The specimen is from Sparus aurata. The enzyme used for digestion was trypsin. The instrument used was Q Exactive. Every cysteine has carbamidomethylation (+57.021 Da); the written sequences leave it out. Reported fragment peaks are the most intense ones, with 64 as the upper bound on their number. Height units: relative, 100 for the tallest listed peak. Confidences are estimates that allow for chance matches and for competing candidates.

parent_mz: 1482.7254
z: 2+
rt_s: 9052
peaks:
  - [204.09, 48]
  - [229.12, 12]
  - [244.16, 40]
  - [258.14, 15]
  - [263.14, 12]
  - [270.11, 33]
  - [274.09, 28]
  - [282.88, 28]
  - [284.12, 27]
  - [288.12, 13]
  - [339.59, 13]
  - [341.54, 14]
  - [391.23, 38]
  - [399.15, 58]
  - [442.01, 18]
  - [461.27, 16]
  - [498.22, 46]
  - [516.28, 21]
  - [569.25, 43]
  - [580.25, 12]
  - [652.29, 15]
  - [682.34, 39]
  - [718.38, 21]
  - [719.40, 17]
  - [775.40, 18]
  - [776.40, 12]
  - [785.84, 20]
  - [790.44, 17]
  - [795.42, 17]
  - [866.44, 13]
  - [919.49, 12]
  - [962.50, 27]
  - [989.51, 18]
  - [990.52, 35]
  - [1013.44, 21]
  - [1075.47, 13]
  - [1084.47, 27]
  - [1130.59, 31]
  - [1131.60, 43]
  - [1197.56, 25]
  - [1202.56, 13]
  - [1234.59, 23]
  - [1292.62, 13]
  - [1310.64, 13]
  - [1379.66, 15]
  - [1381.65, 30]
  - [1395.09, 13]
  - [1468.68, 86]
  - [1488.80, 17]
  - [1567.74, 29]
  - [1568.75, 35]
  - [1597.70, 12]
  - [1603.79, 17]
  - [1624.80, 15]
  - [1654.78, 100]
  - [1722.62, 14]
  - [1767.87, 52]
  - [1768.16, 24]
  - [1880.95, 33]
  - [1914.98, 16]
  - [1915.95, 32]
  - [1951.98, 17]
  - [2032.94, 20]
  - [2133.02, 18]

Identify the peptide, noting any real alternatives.
1. DTALDPGEDVALLSVSFEDAEATQVFPK - almost certain

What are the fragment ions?
* 244.16 = y2
* 391.23 = y3
* 719.40 = y6
* 790.44 = y7
* 919.49 = y8
* 990.52 = y9
* 1234.59 = y11
* 1381.65 = y12
* 1468.68 = y13
* 1567.74 = y14
* 1654.78 = y15
* 1767.87 = y16
* 1880.95 = y17
* 1951.98 = y18
* 288.12 = b3
* 1013.44 = b10
* 1084.47 = b11
* 1197.56 = b12
* 1310.64 = b13
* 270.11 = b3-H2O
* 498.22 = b5-H2O
* 652.29 = b7-H2O
* 1292.62 = b13-H2O
* 1379.66 = b14-H2O
* 229.12 = internal LD
* 284.12 = internal PGE
* 399.15 = internal DPGE
* 569.25 = internal PGEDVA
* 1568.75 = y14+i